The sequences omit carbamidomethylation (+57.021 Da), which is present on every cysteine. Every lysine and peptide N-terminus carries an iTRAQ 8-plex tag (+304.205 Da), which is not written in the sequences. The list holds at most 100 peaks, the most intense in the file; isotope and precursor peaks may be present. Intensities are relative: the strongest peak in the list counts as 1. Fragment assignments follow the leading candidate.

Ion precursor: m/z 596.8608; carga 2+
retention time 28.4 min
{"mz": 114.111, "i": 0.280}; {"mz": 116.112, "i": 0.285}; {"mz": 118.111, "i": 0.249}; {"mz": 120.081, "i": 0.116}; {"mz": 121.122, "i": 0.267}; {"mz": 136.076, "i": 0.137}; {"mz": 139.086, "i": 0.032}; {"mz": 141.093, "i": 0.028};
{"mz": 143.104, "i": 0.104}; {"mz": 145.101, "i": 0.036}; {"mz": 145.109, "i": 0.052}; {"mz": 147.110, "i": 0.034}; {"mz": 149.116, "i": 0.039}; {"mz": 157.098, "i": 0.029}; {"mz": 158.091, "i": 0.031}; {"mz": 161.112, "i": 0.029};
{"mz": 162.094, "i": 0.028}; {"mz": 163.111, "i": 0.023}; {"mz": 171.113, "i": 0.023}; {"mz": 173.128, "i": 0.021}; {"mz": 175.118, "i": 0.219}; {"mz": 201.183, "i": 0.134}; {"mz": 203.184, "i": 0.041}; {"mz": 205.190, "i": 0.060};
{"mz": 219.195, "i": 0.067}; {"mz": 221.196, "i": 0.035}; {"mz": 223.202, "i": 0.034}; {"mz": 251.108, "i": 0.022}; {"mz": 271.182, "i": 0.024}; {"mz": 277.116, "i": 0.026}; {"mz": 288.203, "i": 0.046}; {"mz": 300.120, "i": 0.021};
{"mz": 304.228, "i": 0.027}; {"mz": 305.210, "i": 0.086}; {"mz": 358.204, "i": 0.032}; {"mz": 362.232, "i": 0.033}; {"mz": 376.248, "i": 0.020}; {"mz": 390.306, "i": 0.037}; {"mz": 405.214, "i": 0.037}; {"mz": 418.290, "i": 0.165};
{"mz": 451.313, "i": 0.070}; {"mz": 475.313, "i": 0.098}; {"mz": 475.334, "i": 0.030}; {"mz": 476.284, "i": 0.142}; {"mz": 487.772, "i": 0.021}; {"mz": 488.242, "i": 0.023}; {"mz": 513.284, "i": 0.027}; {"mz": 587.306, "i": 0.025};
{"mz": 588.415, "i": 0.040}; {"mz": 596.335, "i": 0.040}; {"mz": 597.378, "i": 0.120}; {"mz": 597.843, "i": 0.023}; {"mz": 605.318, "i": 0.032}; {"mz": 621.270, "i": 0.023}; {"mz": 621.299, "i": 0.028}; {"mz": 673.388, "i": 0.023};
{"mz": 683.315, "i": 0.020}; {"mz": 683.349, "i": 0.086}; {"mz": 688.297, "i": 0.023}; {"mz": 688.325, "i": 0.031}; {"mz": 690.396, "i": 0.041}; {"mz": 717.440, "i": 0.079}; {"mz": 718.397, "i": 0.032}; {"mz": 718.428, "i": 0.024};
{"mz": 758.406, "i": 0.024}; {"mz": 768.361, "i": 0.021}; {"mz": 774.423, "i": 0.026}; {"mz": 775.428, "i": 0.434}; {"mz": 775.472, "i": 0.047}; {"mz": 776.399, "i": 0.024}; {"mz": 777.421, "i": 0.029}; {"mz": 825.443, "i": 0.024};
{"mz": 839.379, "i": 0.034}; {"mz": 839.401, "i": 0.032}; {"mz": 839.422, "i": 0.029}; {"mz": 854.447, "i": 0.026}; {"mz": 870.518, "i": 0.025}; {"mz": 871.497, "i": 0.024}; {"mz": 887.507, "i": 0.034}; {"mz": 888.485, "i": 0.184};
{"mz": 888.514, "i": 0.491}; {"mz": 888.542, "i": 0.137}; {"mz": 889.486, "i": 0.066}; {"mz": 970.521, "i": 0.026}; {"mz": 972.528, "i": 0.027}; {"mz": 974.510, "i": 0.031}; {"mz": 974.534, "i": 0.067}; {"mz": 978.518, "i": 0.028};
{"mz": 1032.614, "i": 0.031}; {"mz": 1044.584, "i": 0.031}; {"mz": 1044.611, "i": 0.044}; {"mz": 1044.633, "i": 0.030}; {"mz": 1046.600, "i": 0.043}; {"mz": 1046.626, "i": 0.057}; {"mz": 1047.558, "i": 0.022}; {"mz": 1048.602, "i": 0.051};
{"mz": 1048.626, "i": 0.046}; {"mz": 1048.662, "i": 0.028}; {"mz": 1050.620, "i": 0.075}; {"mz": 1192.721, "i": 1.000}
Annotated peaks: 1192.721 = precursor; 775.428 = y_7; 116.112 = tag reporter; 114.111 = tag reporter; 121.122 = tag reporter; 118.111 = tag reporter; 175.118 = y_1; 418.290 = b_1; 476.284 = y_4; 475.313 = b_2; 305.210 = cleaved tag; 717.440 = b_4; 288.203 = y_2; 390.306 = a_1; 887.507 = b_6-18; 358.204 = y_3-17; 605.318 = y_5; 718.397 = y_6; 158.091 = y_1-17; 587.306 = y_5-18; 758.406 = y_7-17
Putative IDs:
- IGLETSLR (confidence 99%)
Modified residues: only the fixed ones | Calculated mass: 1191.7130 Da | Error: -5.0 ppm | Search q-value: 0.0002 | Protein match: RuvB-like helicase (RUVBL2, A0ABI7YDC1) | Protein's organism: Felis catus | Precursor neutral mass: 1191.707 Da | Order not shown by the fragments: T5-S6

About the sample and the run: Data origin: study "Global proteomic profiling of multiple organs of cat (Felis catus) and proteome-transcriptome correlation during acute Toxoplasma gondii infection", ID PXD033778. Organism: Felis catus. Conditions of this sample: time: 7 days post-infection. The digest was prepared with trypsin. Instrument | TripleTOF 5600.